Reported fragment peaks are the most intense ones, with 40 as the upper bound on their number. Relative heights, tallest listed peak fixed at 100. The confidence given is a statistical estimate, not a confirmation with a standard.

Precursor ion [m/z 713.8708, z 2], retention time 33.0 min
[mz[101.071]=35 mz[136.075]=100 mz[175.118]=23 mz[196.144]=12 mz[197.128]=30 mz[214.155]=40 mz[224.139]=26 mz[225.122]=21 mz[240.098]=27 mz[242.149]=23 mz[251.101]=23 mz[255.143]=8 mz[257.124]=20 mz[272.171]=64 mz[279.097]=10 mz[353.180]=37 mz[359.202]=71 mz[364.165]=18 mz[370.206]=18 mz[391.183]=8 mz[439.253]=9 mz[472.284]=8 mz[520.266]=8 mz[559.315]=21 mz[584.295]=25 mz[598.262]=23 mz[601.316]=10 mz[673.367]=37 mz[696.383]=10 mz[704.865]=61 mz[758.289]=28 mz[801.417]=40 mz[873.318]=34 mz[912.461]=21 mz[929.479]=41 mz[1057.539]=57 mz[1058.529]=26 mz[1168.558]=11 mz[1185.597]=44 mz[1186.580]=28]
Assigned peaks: 101.07 -> a1+ | 175.12 -> y1+ | 214.16 -> a2+ | 224.14 -> b2-H2O+ | 225.12 -> b2-NH3+ | 242.15 -> b2+ | 255.14 -> y2-NH3+ | 257.12 -> int QQ | 272.17 -> y2+ | 353.18 -> b3-NH3+ | 359.20 -> y3+ | 370.21 -> b3+ | 472.28 -> y4+ | 520.27 -> y9-H2O++ | 559.32 -> y5+ | 584.30 -> y10-H2O++ | 673.37 -> y6+ | 704.87 -> parent-H2O++ | 801.42 -> y7+ | 912.46 -> y8-NH3+ | 929.48 -> y8+ | 1057.54 -> y9+ | 1168.56 -> y10-NH3+ | 1185.60 -> y10+
Candidate: QLQQQQNSLSPR
Reliability: 99%
Alternative assignments: -
Modifications: none | Formula: C58H99N21O21 | Theoretical neutral mass: 1425.7324 Da | Error: -3.8 ppm | Explained intensity: 66% | Bond coverage: 10 of 11 | Taxon: Saccharomyces cerevisiae | Residues whose order the peaks leave open: Q1-L2

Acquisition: Source species: Saccharomyces cerevisiae. Experimental condition: strain: S288c (ATCC 204508); material: tryptic digest of whole cells with spiked-in protein digests; spike-in mixture: sample 1. The protein sample was treated with trypsin for digestion. For these measurements the instrument was Q Exactive and fragmentation was done by HCD.